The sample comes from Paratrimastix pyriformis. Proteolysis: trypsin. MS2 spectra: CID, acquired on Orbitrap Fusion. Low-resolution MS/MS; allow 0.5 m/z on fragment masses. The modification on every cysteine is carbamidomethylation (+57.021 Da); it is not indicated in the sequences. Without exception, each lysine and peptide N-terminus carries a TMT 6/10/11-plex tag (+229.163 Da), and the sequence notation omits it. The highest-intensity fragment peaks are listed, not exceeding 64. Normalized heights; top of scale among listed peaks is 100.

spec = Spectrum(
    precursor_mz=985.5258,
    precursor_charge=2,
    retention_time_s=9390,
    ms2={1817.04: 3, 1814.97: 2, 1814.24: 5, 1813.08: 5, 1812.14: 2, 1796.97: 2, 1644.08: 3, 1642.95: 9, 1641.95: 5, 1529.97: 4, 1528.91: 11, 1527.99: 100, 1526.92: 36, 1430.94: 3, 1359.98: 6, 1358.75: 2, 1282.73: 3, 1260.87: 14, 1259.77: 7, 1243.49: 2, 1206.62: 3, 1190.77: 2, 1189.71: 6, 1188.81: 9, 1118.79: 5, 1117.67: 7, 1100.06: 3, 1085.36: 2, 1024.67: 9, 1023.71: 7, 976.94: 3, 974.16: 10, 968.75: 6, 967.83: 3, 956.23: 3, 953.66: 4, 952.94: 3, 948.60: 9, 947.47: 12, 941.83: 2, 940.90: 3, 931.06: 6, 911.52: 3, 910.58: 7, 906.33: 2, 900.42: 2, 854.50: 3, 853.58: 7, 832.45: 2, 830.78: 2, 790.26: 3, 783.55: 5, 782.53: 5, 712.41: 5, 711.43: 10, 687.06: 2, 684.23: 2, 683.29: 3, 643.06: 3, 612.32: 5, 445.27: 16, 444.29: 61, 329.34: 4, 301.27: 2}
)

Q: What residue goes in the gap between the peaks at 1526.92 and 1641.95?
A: That is a gap of 115.03, so it matches aspartate (D) (residue mass 115.03).

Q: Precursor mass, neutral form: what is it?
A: The calculation (m/z − 1.00728) × 2 returns 1969.037 Da.

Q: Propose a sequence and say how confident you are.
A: VDPAVAAGLPFYSFMR
Posterior probability: 99%
Competing matches: none found

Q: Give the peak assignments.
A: 301.27 (a1) | 329.34 (b1) | 444.29 (b2) | 445.27 (b2 13C) | 612.32 (b4) | 711.43 (b5) | 712.41 (b5 13C) | 782.53 (b6) | 832.45 (y6-H2O) | 853.58 (b7) | 854.50 (b7 13C) | 910.58 (b8) | 911.52 (b8 13C) | 947.47 (y7) | 948.60 (y7 13C) | 1023.71 (b9) | 1117.67 (y9) | 1118.79 (y9 13C) | 1188.81 (y10) | 1189.71 (y10 13C) | 1259.77 (y11) | 1358.75 (y12) | 1430.94 (b12) | 1526.92 (y14) | 1641.95 (y15)

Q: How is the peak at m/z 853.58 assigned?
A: It is b7 at m/z 853.58: the first 7 residues (VDPAVAA), charge 1+.

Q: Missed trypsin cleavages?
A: None.

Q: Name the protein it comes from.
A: TLC domain (PAPYR_1922, A0ABQ8UTV7), residues 210 to 225.